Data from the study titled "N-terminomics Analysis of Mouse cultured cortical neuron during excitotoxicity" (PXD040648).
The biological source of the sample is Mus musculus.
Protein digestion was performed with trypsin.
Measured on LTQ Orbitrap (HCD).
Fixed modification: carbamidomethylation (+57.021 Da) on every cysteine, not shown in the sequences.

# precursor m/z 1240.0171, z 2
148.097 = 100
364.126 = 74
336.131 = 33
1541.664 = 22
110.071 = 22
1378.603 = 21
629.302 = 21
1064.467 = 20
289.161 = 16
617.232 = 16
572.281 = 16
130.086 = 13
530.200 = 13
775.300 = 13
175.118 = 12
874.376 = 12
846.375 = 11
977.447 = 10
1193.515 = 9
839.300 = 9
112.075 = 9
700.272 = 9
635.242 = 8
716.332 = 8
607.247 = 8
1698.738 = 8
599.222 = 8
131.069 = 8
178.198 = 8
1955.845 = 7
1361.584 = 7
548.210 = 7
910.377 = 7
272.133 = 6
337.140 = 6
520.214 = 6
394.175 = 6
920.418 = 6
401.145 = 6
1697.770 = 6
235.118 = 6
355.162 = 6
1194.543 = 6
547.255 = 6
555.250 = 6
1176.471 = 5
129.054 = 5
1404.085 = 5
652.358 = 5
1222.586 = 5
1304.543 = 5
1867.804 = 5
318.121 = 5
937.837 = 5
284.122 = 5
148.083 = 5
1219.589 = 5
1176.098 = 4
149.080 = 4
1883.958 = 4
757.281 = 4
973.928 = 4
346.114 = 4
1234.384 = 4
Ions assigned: 175.118 = y1 +R, 289.161 = y2 +N, 572.281 = y5 +PGE, 629.302 = y6 +G, 716.332 = y7 +S, 920.418 = y9 +GF, 977.447 = y10 +G, 1064.467 = y11 +S, 1193.515 = y12 +E, 1378.603 = y14 +GQ, 1541.664 = y15 +Y, 1697.770 = y17 +GV, 364.126 = b3 +[-17.0265]-QDH, 548.210 = b5 +PS, 635.242 = b6 +S, 839.300 = b8 +M[+15.9949]G, 272.133 = y2-17, 555.250 = y5-17, 846.375 = y8-17, 1304.543 = y13-17, 1361.584 = y14-17, 346.114 = b3-18, 530.200 = b5-18, 617.232 = b6-18, 775.300 = b8-64, 874.376 = b9-64, 336.131 = a3, 520.214 = a5, 607.247 = a6, 235.118 = internal HP, 284.122 = internal PGE, 110.071 = imm H
Proposed peptides:
  [-17.0265]-QDHPSSM[+15.9949]GVYGQESGGFSGPGENR - 0.99
Elemental formula: C102H147N31O40S | Share of listed intensity explained: 60% | Source protein: RNA-binding protein EWS (Ewsr1, Q61545) | Precursor neutral mass: 2478.020 Da | Stretches of unproven order: Q1-H3, P4-S5, G11-Q12, G16-F17, P20-E22